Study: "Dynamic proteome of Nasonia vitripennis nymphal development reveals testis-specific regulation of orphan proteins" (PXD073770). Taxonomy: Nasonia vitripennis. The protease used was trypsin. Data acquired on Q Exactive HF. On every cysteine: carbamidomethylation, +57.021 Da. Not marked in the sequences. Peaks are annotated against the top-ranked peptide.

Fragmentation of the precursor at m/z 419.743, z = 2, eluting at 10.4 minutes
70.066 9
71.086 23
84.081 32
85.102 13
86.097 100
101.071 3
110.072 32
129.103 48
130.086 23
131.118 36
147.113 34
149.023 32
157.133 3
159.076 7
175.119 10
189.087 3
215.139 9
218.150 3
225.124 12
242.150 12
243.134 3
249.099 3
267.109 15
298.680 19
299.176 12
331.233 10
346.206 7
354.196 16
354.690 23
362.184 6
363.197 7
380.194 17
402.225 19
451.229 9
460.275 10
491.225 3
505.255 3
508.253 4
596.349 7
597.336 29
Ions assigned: 84.081: immonium K-NH3, 86.097: immonium L/I, 101.071: immonium Q, 110.072: immonium H, 129.103: y1-H2O, 130.086: y1-NH3, 147.113: y1, 215.139: int EL-CO, 218.150: y2, 225.124: b2-NH3, 242.150: b2, 243.134: int EL, 249.099: int HE-H2O, 267.109: int HE, 299.176: y5++, 331.233: y3, 354.196: y6-H2O++, 354.690: y6-NH3++, 362.184: b3-NH3, 363.197: y6++, 380.194: int HEL, 451.229: int HELA, 460.275: y4, 491.225: b4-NH3, 508.253: b4, 597.336: y5
Peptide matches:
* LQHELAK (almost certain, 99%)
PTMs: none; Molecular formula: C37H63N11O11; Precursor neutral mass: 837.471 Da